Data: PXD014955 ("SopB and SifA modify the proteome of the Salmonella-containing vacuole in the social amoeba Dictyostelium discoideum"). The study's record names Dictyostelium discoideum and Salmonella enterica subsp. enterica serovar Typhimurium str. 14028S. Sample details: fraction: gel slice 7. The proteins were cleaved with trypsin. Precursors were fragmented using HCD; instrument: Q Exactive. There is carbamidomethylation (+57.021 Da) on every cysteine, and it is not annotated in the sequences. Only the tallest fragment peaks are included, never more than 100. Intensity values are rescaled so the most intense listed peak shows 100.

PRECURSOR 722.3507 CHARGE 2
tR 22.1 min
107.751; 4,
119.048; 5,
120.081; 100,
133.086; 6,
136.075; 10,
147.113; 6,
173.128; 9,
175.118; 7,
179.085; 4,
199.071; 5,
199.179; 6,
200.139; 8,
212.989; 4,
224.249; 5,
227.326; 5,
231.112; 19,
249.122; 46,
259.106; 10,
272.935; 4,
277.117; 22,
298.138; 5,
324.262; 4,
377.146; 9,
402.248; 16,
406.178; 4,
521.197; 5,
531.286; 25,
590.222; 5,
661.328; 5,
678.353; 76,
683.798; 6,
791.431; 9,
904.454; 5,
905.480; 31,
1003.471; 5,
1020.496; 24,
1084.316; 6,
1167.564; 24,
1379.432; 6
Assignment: EFFDNIFENLR [very high]
Modifications: none | Calculated monoisotopic mass: 1442.6830 Da | Explained intensity: 75% | Bond coverage: 8 of 10 | Protein's organism: Dictyostelium discoideum | Neutral mass: 1442.687 Da
Identified fragments:
imm(F): 120.081
y5+: 678.353
a2+: 249.122
y7+: 905.480
y4+: 531.286
y8+: 1020.496
y9+: 1167.564
b2+: 277.117
y3+: 402.248
b2-H2O+: 259.106
internal-FDN: 377.146
y6+: 791.431
y1+: 175.118
y5-NH3+: 661.328
y8-NH3+: 1003.471
b4-H2O+: 521.197
b3-H2O+: 406.178